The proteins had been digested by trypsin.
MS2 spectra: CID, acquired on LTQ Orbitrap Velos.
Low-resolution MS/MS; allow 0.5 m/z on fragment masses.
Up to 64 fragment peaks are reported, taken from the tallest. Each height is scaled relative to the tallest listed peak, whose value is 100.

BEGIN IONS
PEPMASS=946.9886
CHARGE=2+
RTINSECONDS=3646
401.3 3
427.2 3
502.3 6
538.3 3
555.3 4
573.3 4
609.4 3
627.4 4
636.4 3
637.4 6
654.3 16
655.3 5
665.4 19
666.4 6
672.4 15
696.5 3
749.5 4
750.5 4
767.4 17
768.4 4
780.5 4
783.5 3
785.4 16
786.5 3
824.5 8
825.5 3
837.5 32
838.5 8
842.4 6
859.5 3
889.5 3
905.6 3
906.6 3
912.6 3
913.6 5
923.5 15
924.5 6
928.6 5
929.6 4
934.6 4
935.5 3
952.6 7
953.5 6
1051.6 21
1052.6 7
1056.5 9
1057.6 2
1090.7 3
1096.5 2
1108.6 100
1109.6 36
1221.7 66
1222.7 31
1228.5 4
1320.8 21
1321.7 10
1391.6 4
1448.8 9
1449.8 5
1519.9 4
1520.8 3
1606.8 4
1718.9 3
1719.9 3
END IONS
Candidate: SAGASAQVLGVDGDYTLIR
Conf.: 0.99
Modified residues: none
Monoisotopic mass: 1891.9640 Da
Precursor error: -0.7 ppm
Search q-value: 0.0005
Measured neutral mass: 1891.963 Da
Residues whose order the peaks leave open: S1-A4
Fragment matches:
- y3, 401.3
- b6-H2O, 427.2
- y4, 502.3
- b7-H2O, 555.3
- b7, 573.3
- b8-H2O, 654.3
- y5, 665.4
- y5 isotope, 666.4
- b8, 672.4
- b9-H2O, 767.4
- y6, 780.5
- b9, 785.4
- b9 isotope, 786.5
- b10-H2O, 824.5
- y7, 837.5
- y7 isotope, 838.5
- b10, 842.4
- a11, 913.6
- b11-H2O, 923.5
- y8, 952.6
- y9, 1051.6
- y9 isotope, 1052.6
- b12, 1056.5
- b12 isotope, 1057.6
- y10-H2O, 1090.7
- b13-NH3, 1096.5
- y10, 1108.6
- y10 isotope, 1109.6
- y11, 1221.7
- y11 isotope, 1222.7
- b14, 1228.5
- y12, 1320.8
- y12 isotope, 1321.7
- b15, 1391.6
- y13, 1448.8
- y13 isotope, 1449.8
- y14, 1519.9
- y14 isotope, 1520.8
- y15, 1606.8
- b18, 1718.9
- b18 isotope, 1719.9